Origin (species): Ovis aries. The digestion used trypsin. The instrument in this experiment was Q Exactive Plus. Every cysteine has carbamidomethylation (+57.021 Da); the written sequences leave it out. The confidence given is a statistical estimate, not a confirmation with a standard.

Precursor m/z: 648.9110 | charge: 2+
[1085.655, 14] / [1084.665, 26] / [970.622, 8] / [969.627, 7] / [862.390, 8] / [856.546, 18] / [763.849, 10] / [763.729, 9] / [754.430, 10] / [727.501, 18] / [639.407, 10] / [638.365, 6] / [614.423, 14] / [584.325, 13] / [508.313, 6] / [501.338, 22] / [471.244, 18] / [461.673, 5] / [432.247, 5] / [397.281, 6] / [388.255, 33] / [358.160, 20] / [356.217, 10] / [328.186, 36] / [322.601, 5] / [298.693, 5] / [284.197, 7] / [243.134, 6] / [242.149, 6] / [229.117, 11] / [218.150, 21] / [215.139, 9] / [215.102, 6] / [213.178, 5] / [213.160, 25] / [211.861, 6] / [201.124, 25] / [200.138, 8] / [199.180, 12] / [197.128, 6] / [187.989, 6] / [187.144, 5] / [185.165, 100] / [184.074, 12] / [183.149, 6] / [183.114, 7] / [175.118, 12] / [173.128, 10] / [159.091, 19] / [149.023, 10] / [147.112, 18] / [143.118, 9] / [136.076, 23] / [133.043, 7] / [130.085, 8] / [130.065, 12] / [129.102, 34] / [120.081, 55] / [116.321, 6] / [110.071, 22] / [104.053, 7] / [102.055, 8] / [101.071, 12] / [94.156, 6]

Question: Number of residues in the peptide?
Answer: 12 residues long.

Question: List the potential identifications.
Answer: LVDLELLLGIAK - 0.99

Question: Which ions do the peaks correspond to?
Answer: imm(E) (102.055); y1-H2O (129.102); y1-NH3 (130.085); y1 (147.112); a2 (185.165); y2-H2O (200.138); y2-NH3 (201.124); b2 (213.160); int VD (215.102); int LE-CO (215.139); y2 (218.150); int DL (229.117); int GIA (242.149); int LE (243.134); int LLG (284.197); b3 (328.186); int LEL (356.217); int DLE (358.160); y4 (388.255); int LLLG (397.281); int DLEL (471.244); y5 (501.338); y6 (614.423); y7 (727.501); y8 (856.546); y9 (969.627); y9 isotope (970.622); y10 (1084.665)

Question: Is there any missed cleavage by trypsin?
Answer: No site was missed.

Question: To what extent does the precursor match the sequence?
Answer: m/z (calc) = 648.9105; error = +0.8 ppm.